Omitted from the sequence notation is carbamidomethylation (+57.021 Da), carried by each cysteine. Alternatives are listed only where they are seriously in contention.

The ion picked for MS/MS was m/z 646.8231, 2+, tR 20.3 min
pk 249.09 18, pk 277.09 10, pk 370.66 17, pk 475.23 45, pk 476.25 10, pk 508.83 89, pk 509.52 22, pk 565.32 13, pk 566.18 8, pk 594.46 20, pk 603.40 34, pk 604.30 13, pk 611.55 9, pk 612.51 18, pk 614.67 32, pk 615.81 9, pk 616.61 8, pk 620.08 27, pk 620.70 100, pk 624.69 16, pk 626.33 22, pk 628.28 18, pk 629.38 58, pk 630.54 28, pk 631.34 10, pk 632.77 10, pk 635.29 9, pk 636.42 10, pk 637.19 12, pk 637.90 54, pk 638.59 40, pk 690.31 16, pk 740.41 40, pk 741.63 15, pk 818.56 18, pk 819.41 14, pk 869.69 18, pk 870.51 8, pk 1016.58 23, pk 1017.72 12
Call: YIFEHKGNER (99%)
Mass error: +0.6 ppm
Explained intensity: 44%
From protein: Myosin-binding protein C, slow-type (Mybpc1, A0A571BEN1)
Precursor neutral mass: 1291.632 Da
Residues the ladder does not order: G7-R10
Peak labels:
| m/z | ion |
|---|---|
| 475.23 | y4 |
| 603.40 | y5 |
| 740.41 | y6 |
| 869.69 | y7 |
| 1016.58 | y8 |
| 508.83 | y8^2+ |
| 565.32 | y9^2+ |
| 277.09 | b2 |
| 690.31 | b5 |
| 818.56 | b6 |
| 249.09 | a2 |
| 637.90 | prec-H2O^2+ |
| 476.25 | y4 13C |
| 604.30 | y5 13C |
| 870.51 | y7 13C |
| 1017.72 | y8 13C |

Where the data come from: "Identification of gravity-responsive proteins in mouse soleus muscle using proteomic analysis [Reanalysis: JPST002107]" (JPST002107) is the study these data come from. The sample was prepared from Mus musculus. Sample details: strain: C57BL/6J; material: soleus muscle; treatment: hindlimb unloading. Proteins were proteolysed with trypsin. Spectra from LTQ Orbitrap Elite. The fragment scans are low resolution (about ±0.5 m/z).